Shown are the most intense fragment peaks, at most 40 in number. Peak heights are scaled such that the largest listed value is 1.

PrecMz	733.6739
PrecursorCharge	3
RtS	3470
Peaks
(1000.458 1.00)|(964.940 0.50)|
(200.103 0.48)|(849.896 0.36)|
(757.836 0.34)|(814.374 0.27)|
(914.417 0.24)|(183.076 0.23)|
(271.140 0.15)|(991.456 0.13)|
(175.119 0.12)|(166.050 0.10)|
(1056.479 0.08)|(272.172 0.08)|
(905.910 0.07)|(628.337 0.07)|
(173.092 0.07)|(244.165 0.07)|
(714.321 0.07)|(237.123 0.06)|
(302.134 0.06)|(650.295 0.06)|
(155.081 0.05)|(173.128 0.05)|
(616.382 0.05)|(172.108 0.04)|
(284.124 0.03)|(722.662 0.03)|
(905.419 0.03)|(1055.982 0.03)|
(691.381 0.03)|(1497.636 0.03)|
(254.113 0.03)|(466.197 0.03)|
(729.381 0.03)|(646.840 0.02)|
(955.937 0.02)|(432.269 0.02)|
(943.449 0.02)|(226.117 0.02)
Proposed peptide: AQATEALSQC[+57.0215]NTFSEETRR
P(correct): 99%
Elemental formula: C88H143N29O35S
Calculated monoisotopic mass: 2198.0022 Da
Precursor error: -1.1 ppm
Matched intensity: 85%
Bonds covered: 10 of 18
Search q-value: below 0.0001
Protein's organism: Nematostella vectensis
Order taken from the database: A1-Q2, C10-E16, T17-R18
Fragment annotation: 155.081 -> int(AT-H2O) | 172.108 -> a2 | 173.092 -> int(AT) | 175.119 -> y1 | 183.076 -> b2-NH3 | 200.103 -> b2 | 254.113 -> b3-NH3 | 271.140 -> b3 | 284.124 -> int(ATE-H2O) | 302.134 -> int(ATE) | 432.269 -> y3 | 650.295 -> y10(2+) | 714.321 -> y11(2+) | 757.836 -> y12(2+) | 814.374 -> y13(2+) | 849.896 -> y14(2+) | 905.419 -> y15-H2O(2+) | 905.910 -> y15-NH3(2+) | 914.417 -> y15(2+) | 955.937 -> y16-H2O(2+) | 964.940 -> y16(2+) | 991.456 -> y17-H2O(2+) | 1000.458 -> y17(2+) | 1055.982 -> y18-NH3(2+) | 1497.636 -> y12-NH3

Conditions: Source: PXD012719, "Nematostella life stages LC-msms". Organism of origin: Nematostella vectensis. Digestion was done with trypsin. Spectra from Q Exactive, fragmentation method HCD.